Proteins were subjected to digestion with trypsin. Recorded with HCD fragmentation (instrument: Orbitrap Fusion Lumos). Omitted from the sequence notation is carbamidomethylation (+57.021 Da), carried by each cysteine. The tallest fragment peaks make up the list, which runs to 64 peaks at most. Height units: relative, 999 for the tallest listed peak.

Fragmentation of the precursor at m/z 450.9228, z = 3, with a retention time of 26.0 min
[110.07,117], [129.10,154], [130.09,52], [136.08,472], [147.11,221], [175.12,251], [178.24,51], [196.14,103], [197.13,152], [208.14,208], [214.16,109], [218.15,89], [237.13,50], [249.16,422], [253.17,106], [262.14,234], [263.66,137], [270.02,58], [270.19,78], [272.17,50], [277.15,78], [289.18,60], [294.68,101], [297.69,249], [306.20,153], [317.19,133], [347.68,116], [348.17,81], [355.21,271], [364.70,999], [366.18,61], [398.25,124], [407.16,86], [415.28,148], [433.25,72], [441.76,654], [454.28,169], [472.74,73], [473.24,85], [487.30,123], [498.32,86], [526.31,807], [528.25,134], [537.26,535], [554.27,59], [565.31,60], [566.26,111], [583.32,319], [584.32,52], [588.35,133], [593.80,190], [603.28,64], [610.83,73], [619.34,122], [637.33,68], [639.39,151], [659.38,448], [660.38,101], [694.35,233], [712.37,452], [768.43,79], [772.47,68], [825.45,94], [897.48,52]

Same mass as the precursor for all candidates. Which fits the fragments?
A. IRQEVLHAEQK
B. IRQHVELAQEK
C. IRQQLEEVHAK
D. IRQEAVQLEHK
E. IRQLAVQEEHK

Choice C (IRQQLEEVHAK). Matched b and y ions by option: 4 for A, 5 for B, 15 for C, 5 for D and 4 for E.

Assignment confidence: 99%
Assigned peaks:
526.31 → b4
712.37 → y6
583.32 → y5
355.21 → y3
694.35 → y6-H2O
147.11 → y1
454.28 → y4
129.10 → y1-H2O
639.39 → b5
263.66 → b4++
398.25 → b3
619.34 → y10++
110.07 → H immonium
347.68 → y6-H2O++
253.17 → b2-NH3
825.45 → y7
218.15 → y2
498.32 → a4
348.17 → y6-NH3++
768.43 → b6
270.19 → b2
610.83 → y10-NH3++
366.18 → internal EVH
565.31 → y5-H2O
897.48 → b7
130.09 → y1-NH3